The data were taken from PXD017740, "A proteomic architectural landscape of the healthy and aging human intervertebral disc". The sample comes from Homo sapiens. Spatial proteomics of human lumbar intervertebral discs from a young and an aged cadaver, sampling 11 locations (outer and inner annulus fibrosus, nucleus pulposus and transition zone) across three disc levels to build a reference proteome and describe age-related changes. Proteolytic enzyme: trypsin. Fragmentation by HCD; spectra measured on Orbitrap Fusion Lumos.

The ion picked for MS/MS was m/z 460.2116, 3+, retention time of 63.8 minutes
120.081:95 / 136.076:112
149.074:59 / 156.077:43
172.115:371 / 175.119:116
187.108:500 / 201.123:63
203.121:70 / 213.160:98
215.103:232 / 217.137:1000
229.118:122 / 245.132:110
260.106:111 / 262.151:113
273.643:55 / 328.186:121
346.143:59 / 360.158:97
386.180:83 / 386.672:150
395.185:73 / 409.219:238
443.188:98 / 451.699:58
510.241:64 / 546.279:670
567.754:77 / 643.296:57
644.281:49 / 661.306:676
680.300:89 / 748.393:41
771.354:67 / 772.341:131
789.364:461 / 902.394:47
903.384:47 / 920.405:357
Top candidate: MLDVMQDHFSR (almost certain)
Mods: none
Formula: C58H91N17O18S2
Theoretical neutral mass: 1377.6169 Da
Mass error: -2.9 ppm
Cleavages seen: 9 of 10
Source protein: Clusterin (CLU, P10909)
Location: 172-182
Organism: Homo sapiens
Specificity: one end was not made by the enzyme
Identified fragments:
175.119  y1 +R
262.151  y2 +S
409.219  y3 +F
546.279  y4 +H
273.643  y4(2+)
661.306  y5 +D
789.364  y6 +Q
395.185  y6(2+)
920.405  y7 +M
510.241  y8(2+) +V
567.754  y9(2+) +D
245.132  b2 +ML
360.158  b3 +D
643.296  y5-H2O
644.281  y5-NH3
771.354  y6-H2O
772.341  y6-NH3
386.180  y6-H2O(2+)
386.672  y6-NH3(2+)
902.394  y7-H2O
903.384  y7-NH3
451.699  y7-H2O(2+)
217.137  a2
187.108  internal-DV-CO
201.123  internal-LD-CO
215.103  internal-DV
229.118  internal-LD
260.106  internal-MQ
328.186  internal-LDV
346.143  internal-DVM
120.081  immonium F